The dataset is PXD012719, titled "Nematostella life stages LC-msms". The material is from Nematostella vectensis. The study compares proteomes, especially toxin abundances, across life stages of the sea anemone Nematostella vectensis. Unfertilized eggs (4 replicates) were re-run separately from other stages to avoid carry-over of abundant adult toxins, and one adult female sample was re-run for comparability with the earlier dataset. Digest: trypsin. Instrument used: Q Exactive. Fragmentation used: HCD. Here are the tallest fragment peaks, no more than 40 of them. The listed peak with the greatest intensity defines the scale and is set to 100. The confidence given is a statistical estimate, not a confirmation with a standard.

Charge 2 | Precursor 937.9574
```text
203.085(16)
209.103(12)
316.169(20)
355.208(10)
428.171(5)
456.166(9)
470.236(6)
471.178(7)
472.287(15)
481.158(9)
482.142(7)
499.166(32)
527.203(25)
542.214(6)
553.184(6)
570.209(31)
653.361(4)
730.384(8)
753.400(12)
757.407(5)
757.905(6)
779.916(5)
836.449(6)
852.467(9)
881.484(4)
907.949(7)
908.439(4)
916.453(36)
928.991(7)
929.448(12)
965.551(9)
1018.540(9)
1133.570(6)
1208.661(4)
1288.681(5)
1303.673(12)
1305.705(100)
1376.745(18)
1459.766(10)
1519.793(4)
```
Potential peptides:
#1 (carb)-C(cam)GTHAPGWIVGSHPSLR: 85%
Modifications: carbamylation on the N-terminus and carbamidomethylation on C1; Error: -0.2 ppm; Residues the ladder does not order: G2-T3, G7-W8, G11-H13, P14-R17
Ion assignments: int. HA 209.103, a4 471.178, y4 472.287, b4-H2O 481.158, b4 499.166, a5 542.214, b5 570.209, y12++ 653.361, y7 753.400, y14++ 757.407, y14++ isotope 757.905, y16++ 836.449, y8 852.467, p-NH3++ 929.448, y9 965.551, y11 1208.661, y12-NH3 1288.681, y12 1305.705, y13 1376.745